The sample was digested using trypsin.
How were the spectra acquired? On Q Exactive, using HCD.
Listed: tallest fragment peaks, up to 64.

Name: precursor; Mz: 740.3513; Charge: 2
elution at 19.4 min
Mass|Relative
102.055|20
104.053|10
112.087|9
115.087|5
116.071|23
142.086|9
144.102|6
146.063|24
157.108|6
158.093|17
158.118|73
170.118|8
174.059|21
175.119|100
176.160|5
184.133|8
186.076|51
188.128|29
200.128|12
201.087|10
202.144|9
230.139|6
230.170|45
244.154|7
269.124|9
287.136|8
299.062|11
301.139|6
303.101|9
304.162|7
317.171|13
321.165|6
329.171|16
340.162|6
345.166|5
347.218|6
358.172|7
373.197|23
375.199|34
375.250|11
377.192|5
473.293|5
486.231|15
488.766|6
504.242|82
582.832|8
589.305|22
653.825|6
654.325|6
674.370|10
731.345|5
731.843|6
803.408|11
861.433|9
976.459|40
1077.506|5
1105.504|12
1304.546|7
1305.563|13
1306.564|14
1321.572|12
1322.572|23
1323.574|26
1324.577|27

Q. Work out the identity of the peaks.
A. {"175.119": "y1 +R", "304.162": "y2 +E", "375.199": "y3 +A", "504.242": "y4 +E", "488.766": "y6++ +K[+229.1629]D", "589.305": "y8++ +SN", "653.825": "y9++ +E", "174.059": "b1 +[+42.0106]-M", "303.101": "b2 +E", "861.433": "b5 +SNK[+229.1629]", "976.459": "b6 +D", "1105.504": "b7 +E", "157.108": "y1-H2O", "158.093": "y1-NH3", "287.136": "y2-NH3", "358.172": "y3-NH3", "486.231": "y4-H2O", "146.063": "a1", "1077.506": "a7", "731.345": "prec-H2O++", "731.843": "prec-NH3++", "201.087": "internal-EA", "473.293": "internal-K[+229.1629]D", "674.370": "internal-SNK[+229.1629]D", "102.055": "immonium E", "104.053": "immonium M", "112.087": "immonium R-NH3", "230.170": "whole tag", "654.325": "y9++ isotope"}

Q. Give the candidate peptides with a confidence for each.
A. [+42.0106]-MESNK[+229.1629]DEAER
Estimated confidence: 0.99

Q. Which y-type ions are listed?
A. y1, y2, y3, y4, y6, y8 and y9.

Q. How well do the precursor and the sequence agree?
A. Calculated m/z 740.3510 implies an error of +0.4 ppm.

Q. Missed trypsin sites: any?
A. Yes; the enzyme missed 1, after K5.